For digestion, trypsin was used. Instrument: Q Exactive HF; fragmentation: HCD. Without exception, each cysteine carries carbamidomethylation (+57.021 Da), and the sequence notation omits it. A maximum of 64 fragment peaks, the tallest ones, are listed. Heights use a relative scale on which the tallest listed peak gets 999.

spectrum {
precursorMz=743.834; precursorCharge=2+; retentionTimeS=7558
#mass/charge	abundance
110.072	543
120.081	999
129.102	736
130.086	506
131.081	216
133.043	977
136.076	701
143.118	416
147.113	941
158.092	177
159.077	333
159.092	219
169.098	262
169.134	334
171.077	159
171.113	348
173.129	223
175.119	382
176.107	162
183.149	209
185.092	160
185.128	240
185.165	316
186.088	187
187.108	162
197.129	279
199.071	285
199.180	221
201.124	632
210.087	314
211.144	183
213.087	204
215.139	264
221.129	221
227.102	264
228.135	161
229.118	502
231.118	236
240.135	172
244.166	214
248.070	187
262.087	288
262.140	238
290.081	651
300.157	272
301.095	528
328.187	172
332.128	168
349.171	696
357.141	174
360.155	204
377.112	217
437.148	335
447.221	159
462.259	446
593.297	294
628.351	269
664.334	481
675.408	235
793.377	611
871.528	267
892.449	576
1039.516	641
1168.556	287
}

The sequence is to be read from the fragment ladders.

Charge 2+ and m/z 743.834 put the neutral mass of the precursor at 1485.653 Da.

Reading from the C-terminal end, the y series starts at water plus a proton (19.018):
y1 147.113: +128.095 = K
y2 262.140: +115.027 = D
y3 349.171: +87.031 = S
y4 462.259: +113.088 = L/I
y5 593.297: +131.038 = M
y6 664.334: +71.037 = A
y7 793.377: +129.043 = E
y8 892.449: +99.072 = V
y9 1039.516: +147.067 = F
y10 1168.556: +129.040 = E
Step from the last y ion to MH+: 318.10 = a gap of unknown composition

These steps get as far as [318.10 Da]EFVEAMLSDK, leaving the gaps open. L is written for L/I.

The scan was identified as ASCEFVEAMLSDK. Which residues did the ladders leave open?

The gap of 318.10 is ASC[Carbamidomethyl], calculated 318.100.
Calculated mass 1485.648 Da; observed 1485.653 Da.

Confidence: very strong, 99%
Interpreted peaks: immonium F 120.081 | y1-H2O 129.102 | y1-NH3 130.086 | a2 131.081 | immonium C(cam) 133.043 | y1 147.113 | b2 159.077 | y2 262.140 | internal VEA 300.157 | b3-H2O 301.095 | internal EAM 332.128 | y3 349.171 | internal SCE 377.112 | internal CEF 437.148 | internal FVEA 447.221 | y4 462.259 | y5 593.297 | y6 664.334 | y7 793.377 | y8 892.449 | y9 1039.516 | y10 1168.556